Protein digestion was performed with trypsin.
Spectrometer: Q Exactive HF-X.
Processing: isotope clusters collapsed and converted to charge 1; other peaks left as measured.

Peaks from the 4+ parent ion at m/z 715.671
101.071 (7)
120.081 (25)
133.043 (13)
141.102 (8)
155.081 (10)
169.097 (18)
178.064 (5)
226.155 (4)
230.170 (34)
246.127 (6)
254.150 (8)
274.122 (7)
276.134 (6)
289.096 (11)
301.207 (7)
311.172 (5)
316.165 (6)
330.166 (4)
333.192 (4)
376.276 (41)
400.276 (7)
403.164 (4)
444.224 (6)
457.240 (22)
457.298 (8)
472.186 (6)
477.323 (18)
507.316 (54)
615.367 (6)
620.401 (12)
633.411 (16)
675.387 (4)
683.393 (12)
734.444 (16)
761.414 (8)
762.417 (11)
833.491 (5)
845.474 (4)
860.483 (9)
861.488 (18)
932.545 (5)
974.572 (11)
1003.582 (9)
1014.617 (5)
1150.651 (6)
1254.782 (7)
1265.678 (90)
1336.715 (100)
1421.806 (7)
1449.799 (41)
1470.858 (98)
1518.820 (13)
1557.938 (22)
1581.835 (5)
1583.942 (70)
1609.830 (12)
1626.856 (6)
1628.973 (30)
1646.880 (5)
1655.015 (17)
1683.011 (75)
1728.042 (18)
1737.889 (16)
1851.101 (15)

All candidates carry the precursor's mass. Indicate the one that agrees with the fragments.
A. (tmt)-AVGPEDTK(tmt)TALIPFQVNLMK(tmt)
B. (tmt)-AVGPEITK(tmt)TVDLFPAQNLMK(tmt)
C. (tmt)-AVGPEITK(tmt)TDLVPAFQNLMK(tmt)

Select C ((tmt)-AVGPEITK(tmt)TDLVPAFQNLMK(tmt)). For the b and y ions, the match counts are 8 for A, 10 for B and 13 for C.

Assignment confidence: 99%
Explained peaks: 101.071 -> imm(Q); 120.081 -> imm(F); 230.170 -> whole tag; 254.150 -> int VGP; 301.207 -> b1; 316.165 -> int PAF; 330.166 -> int TDL; 376.276 -> y1; 400.276 -> b2; 444.224 -> int PAFQ; 457.298 -> b3; 507.316 -> y2; 620.401 -> y3; 675.387 -> int TK(tmt)TD; 683.393 -> b5; 734.444 -> y4; 833.491 -> b12-NH3 2+; 845.474 -> y5-NH3; 1254.782 -> b8; 1470.858 -> b10; 1583.942 -> b11; 1655.015 -> a12; 1683.011 -> b12; 1851.101 -> b14